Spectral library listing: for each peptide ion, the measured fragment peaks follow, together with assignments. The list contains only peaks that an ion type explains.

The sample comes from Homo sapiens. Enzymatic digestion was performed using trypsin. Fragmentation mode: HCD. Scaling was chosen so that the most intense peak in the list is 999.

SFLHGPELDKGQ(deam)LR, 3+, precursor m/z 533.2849
<pre>
207.113(999) <a(2)>;
557.300(999) <y(10)²⁺>;
625.830(954) <y(11)²⁺>;
474.267(679) <y(4)>;
235.108(551) <b(2)>;
417.555(447) <y(11)³⁺>;
288.203(432) <y(2)>;
110.072(430) <Imm-H>;
602.362(351) <y(5)>;
717.391(325) <y(6)>;
455.253(276) <y(12)³⁺>;
682.372(251) <y(12)²⁺>;
251.150(242) <int(LH)>;
1113.593(233) <y(10)>;
175.119(187) <y(1)>;
485.250(175) <b(4)>;
195.088(171) <int(HG)>;
1056.570(165) <y(9)>;
830.474(159) <y(7)>;
996.479(157) <b(9)>;
528.788(135) <y(9)²⁺>;
301.685(134) <y(5)²⁺>;
457.255(133) <a(4)>;
120.081(120) <Imm-F>;
293.171(112) <y(5)-NH3²⁺>;
415.739(110) <y(7)²⁺>;
542.271(103) <b(5)>;
284.124(97) <int(GPE)>;
359.197(87) <y(6)²⁺>;
617.316(86) <y(11)-NH3²⁺>;
223.156(86) <int(LH-CO)>;
616.826(86) <y(11)-H2O²⁺>;
548.293(85) <y(10)-H2O²⁺>;
234.124(71) <b(4)-H2O²⁺>;
155.082(66) <int(GP)>;
527.616(65) <prec-H2O³⁺ isotope>;
308.171(64) <int(LHG)>;
959.518(63) <y(8)>;
227.103(62) <int(PE)>;
421.184(62) <int(HGPE)>;
881.455(60) <b(8)>;
527.281(60) <prec-H2O³⁺>;
504.609(53) <y(13)³⁺ isotope>;
504.274(51) <y(13)³⁺>;
199.108(49) <int(PE-CO)>;
127.087(49) <int(GP-CO)>;
244.130(43) <int(DK)>;
348.191(39) <b(3)>;
271.176(36) <y(2)-NH3>;
398.219(20) <int(FLH)>
</pre>
P(correct): 0.99

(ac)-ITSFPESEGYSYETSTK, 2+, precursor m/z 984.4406
<pre>
1477.630(999) <y(13)>;
326.171(444) <b(3)-H2O>;
739.318(231) <y(13)²⁺>;
1251.536(185) <y(11)>;
473.238(139) <b(4)-H2O>;
239.139(124) <b(2)-H2O>;
257.149(120) <b(2)>;
815.375(120) <y(7)>;
1164.503(114) <y(10)>;
1711.726(111) <y(15)>;
344.181(109) <b(3)>;
1035.460(101) <y(9)>;
1380.579(78) <y(12)>;
1459.618(75) <y(13)-H2O>;
229.154(70) <a(2)>;
1624.710(68) <y(14)>;
812.850(62) <y(14)²⁺>;
227.102(53) <int(PE)>;
436.239(34) <y(4)>;
443.177(28) <int(PESE)>;
199.107(27) <int(PE-CO)>;
978.441(24) <y(8)>;
728.346(24) <y(6)>;
565.283(23) <y(5)>;
314.134(18) <int(PES)>;
296.124(16) <int(PES-H2O)>;
248.161(15) <y(2)>;
136.076(14) <Imm-Y>
</pre>
P(correct): 0.99

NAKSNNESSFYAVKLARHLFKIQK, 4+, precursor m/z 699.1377
<pre>
695.135(999) <prec-NH3⁴⁺ isotope>;
694.885(817) <prec-NH3⁴⁺>;
694.636(396) <prec-H2O⁴⁺>;
129.103(249) <y(1)-H2O>;
827.462(214) <y(21)³⁺>;
858.535(212) <y(14)²⁺ isotope>;
653.369(180) <y(22)⁴⁺ 2nd isotope>;
858.028(169) <y(14)²⁺>;
653.119(154) <y(22)⁴⁺ isotope>;
1018.598(130) <y(17)²⁺>;
975.591(128) <y(16)²⁺ isotope>;
740.980(116) <y(12)²⁺>;
120.082(116) <Imm-F>;
652.869(100) <y(22)⁴⁺>;
136.076(98) <Imm-Y>;
975.090(92) <y(16)²⁺>;
670.880(88) <y(23)⁴⁺ isotope>;
931.566(87) <y(15)²⁺>;
870.154(87) <y(22)³⁺>;
379.676(82) <b(7)²⁺>;
627.398(75) <y(10)²⁺>;
186.088(69) <b(2)>;
158.093(68) <a(2)>;
671.128(66) <y(23)⁴⁺ 2nd isotope>;
650.385(63) <y(16)³⁺>;
679.402(56) <y(17)³⁺>;
572.359(50) <y(14)³⁺>;
1079.482(50) <b(10)>;
147.114(49) <y(1)>;
914.398(49) <b(9)-H2O>;
883.145(48) <b(23)³⁺>;
518.003(45) <y(13)³⁺>;
629.303(45) <b(6)>;
798.446(44) <y(20)³⁺>;
758.347(43) <b(7)>;
423.193(42) <b(8)²⁺>;
457.703(41) <b(9)-H2O²⁺>;
531.237(37) <b(10)-H2O²⁺>;
200.141(35) <int(AK)>;
670.624(32) <y(23)⁴⁺>;
297.157(30) <b(3)-NH3>;
657.296(30) <b(12)²⁺>;
314.183(26) <b(3)>;
570.856(25) <y(9)²⁺>;
371.164(24) <b(7)-NH3²⁺>;
275.172(22) <y(2)>
</pre>
P(correct): 0.98

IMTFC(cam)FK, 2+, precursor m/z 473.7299
<pre>
86.097(999) <Imm-L/I>;
217.136(401) <a(2)>;
120.081(225) <Imm-F>;
454.211(180) <y(3)>;
133.043(162) <Imm-C(cam)>;
702.329(144) <y(5)>;
294.180(111) <y(2)>;
104.053(86) <Imm-M>;
129.102(85) <y(1)-H2O>;
147.113(84) <y(1)>;
601.283(81) <y(4)>;
833.366(47) <y(6)>;
245.131(37) <b(2)>;
84.081(30) <Imm-K-NH3>;
74.061(27) <Imm-T>;
130.086(23) <y(1)-NH3>
</pre>
P(correct): 0.99

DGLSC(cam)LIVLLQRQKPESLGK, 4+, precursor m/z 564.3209
<pre>
804.993(999) <y(14)²⁺>;
748.452(867) <y(13)²⁺>;
861.533(663) <y(15)²⁺>;
698.915(521) <y(12)²⁺>;
657.046(432) <y(17)³⁺>;
630.344(249) <y(6)>;
361.153(237) <int(LSC(cam))>;
642.375(235) <y(11)²⁺>;
575.026(207) <y(15)³⁺ isotope>;
628.035(185) <y(16)³⁺>;
537.332(161) <y(14)³⁺ isotope>;
286.139(136) <b(3)>;
574.693(134) <y(15)³⁺>;
536.998(126) <y(14)³⁺>;
173.056(124) <b(2)>;
258.144(120) <a(3)>;
147.113(105) <y(1)>;
499.304(103) <y(13)³⁺>;
474.235(91) <int(LSC(cam)L)>;
585.835(91) <y(10)²⁺>;
404.248(82) <y(4)>;
204.134(76) <y(2)>;
442.227(71) <int(KPES)>;
145.061(66) <a(2)>;
387.205(64) <int(C(cam)LI)>;
985.070(64) <y(17)²⁺>;
355.161(63) <b(4)-H2O>;
694.744(62) <y(18)³⁺>;
373.173(59) <b(4)>;
739.942(55) <y(13)-NH3²⁺>
</pre>
P(correct): 0.99